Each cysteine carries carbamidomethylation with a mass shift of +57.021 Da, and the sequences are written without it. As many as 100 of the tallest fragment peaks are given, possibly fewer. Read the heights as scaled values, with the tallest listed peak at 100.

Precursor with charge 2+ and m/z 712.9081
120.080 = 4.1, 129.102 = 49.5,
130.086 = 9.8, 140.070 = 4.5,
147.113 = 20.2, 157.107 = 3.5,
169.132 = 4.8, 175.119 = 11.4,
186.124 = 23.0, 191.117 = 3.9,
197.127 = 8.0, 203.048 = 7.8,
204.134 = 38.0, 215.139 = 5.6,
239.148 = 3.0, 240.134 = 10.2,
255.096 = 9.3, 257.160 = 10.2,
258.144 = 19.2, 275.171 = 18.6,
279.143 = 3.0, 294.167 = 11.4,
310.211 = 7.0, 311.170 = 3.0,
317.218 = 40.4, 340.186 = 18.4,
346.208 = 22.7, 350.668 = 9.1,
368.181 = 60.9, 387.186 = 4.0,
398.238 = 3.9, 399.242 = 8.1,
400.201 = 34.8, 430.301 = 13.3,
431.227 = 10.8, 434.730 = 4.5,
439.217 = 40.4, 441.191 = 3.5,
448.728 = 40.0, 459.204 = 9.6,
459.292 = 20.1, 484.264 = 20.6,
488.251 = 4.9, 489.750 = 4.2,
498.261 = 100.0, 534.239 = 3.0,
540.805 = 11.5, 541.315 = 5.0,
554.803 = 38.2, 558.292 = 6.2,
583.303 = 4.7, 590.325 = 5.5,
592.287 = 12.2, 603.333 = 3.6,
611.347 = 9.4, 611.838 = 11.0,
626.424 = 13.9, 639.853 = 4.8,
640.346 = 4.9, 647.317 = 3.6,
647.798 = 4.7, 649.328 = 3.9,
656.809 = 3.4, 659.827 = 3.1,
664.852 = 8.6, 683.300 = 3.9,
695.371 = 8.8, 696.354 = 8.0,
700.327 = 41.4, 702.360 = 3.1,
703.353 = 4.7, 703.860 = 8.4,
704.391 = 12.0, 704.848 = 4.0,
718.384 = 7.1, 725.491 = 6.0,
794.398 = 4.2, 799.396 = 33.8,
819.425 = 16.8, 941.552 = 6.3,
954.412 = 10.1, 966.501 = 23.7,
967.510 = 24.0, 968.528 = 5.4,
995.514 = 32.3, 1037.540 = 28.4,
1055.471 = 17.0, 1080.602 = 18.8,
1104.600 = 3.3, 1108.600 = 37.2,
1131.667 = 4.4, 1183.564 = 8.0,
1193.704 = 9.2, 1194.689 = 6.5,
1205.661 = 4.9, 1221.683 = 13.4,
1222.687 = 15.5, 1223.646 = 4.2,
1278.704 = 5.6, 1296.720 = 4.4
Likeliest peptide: RHHGPDVPVILGK
Match confidence: confident, 99%
Modified residues: none
Formula: C64H105N21O16
Monoisotopic mass: 1423.8048 Da
Precursor error: -2.2 ppm
Share of listed intensity explained: 52%
Cleavages seen: 10 of 12
Precursor neutral mass: 1423.802 Da
What each peak is:
y1-H2O	129.102
y1-NH3	130.086
y1	147.113
VP-CO internal	169.132
y2-H2O	186.124
VP internal	197.127
y2	204.134
b2	294.167
PVI internal	310.211
y3	317.218
b6^2+	350.668
b7^2+	400.201
y4	430.301
b3	431.227
b8^2+	448.728
b4	488.251
b9-NH3^2+	489.750
b9^2+	498.261
b10^2+	554.803
b11^2+	611.347
y6	626.424
b12^2+	639.853
b6-NH3	683.300
b6	700.327
p-NH3^2+	704.391
y7	725.491
b7	799.396
b9	995.514
a10	1080.602
b10	1108.600
b11	1221.683
b11 M+1	1222.687
b12	1278.704

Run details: Recorded for this sample: run type: standard. Which fragmentation method? HCD. Sample: chemically synthesised peptides.